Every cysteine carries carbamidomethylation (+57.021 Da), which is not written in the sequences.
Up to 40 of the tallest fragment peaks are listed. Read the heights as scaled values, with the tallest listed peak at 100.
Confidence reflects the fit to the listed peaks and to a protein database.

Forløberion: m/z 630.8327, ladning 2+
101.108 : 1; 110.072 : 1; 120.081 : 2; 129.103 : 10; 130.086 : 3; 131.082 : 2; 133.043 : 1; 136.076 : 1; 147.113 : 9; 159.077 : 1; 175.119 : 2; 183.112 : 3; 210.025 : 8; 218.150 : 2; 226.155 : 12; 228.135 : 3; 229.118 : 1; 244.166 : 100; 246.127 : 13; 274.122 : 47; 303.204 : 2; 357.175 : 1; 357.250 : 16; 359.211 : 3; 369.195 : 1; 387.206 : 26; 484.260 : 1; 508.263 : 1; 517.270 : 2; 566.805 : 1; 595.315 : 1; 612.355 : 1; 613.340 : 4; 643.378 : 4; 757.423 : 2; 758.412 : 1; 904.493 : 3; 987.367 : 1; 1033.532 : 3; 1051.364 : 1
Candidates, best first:
  AGVEFNPKDGVK (confidence 90%)
PTMs: none; Formula: C56H89N15O18; Monoisotopic mass: 1259.6510 Da; Mass error: -0.1 ppm; Matched intensity: 16%; Bonds covered: 8 of 11; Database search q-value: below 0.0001; From protein: Mercuric reductase A (Esi_0098_0083, D7G9I3); Position in protein: 203-214; Taxon: Ectocarpus siliculosus; Precursor neutral mass: 1259.651 Da
Ion assignments: 101.108 (Imm-K); 120.081 (Imm-F); 129.103 (y_1-H2O); 130.086 (y_1-NH3); 147.113 (y_1); 228.135 (b_3); 303.204 (y_3); 357.175 (b_4); 508.263 (y_9-H2O(2+)); 517.270 (y_9(2+)); 566.805 (y_10(2+)); 595.315 (y_11(2+)); 643.378 (y_6); 757.423 (y_7); 904.493 (y_8); 1033.532 (y_9)

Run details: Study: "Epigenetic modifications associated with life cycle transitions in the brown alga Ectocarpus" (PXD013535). The sample is from Ectocarpus siliculosus. The digest was prepared with trypsin. Tandem mass spectra were obtained on Q Exactive HF-X by means of HCD fragmentation.